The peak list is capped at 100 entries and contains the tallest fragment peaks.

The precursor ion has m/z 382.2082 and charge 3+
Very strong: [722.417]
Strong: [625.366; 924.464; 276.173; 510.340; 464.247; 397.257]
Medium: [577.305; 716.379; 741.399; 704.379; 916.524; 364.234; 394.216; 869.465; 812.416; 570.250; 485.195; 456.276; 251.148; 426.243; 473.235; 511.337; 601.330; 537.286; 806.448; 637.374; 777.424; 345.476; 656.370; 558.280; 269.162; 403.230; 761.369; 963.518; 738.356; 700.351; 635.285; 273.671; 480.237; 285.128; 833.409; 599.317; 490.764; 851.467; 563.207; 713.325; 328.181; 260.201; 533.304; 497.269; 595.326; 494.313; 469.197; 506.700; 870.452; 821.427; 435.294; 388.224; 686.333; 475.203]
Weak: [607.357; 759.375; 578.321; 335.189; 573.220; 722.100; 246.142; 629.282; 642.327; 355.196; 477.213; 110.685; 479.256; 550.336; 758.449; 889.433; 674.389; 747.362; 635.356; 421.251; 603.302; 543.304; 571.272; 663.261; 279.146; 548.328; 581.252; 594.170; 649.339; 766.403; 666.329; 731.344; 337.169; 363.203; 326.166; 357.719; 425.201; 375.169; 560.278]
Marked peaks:
722.42  y6
625.37  y5
276.17  b2
510.34  y4
397.26  y3
364.23  internal LHL
869.47  y7
635.29  b5
490.76  b8-H2O 2+
260.20  y2
821.43  b7-CH4SO
607.36  y5-H2O
731.34  b6-NH3
Proposed peptide: FKM[+15.9949]PDLHLK
Match confidence: 0.99
Mods: oxidation on M3
Mass error: -7.2 ppm
Matched intensity: 32%
Cleavages seen: 6 of 8
Observed mass: 1143.603 Da
Order not shown by the fragments: F1-K2, L8-K9

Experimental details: Sample source (organism): Homo sapiens. Sample conditions: material: esophageal biopsy. Proteolysis was carried out with trypsin. Note that the instrument was timsTOF Pro 2.